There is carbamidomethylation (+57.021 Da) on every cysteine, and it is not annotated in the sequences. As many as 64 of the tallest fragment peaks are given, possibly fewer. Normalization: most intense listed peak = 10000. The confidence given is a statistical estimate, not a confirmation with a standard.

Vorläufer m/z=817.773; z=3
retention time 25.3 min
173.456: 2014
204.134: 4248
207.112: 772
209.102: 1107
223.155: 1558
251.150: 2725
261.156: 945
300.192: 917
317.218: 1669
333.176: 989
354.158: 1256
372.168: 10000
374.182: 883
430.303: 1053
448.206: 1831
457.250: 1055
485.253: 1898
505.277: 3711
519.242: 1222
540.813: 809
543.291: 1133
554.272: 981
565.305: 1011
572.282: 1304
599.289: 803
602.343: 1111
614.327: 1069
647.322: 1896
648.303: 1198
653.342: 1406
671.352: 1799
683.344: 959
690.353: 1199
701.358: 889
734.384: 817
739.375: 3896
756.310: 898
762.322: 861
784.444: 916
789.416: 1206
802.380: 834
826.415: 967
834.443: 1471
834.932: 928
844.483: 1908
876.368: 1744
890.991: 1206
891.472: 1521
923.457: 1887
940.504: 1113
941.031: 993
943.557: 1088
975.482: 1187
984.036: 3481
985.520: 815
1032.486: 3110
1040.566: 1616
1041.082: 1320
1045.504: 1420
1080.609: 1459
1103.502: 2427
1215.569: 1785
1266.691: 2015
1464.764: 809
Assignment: YAHLSVISTNVGEHVNKGDLIGK
Estimated probability: 0.99
PTMs: none; Theoretical neutral mass: 2450.2918 Da; Bonds covered: 13 of 22; Order not fixed by the main ion series: Y1-H3, S8-V11, G12-E13, N16-K17, G18-D19, G22-K23
Identified fragments:
204.134	y2
207.112	a2
209.102	int AH
223.155	int HL-CO
251.150	int HL
300.192	y3-NH3
317.218	y3
354.158	b3-H2O
372.168	b3
430.303	y4
485.253	b4
540.813	y10++
554.272	b5-H2O
572.282	b5
602.343	y6
653.342	b6-H2O
671.352	b6
784.444	b7
834.443	y16++
844.483	y8
890.991	y17++
940.504	y18++
943.557	y9
984.036	y19++
1040.566	y20++
1080.609	y10
1266.691	y12

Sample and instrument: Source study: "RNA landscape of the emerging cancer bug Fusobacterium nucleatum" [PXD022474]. The sample material stems from Fusobacterium nucleatum subsp. nucleatum ATCC 23726. Digest: trypsin. Fragmentation: HCD; instrument: Orbitrap Fusion.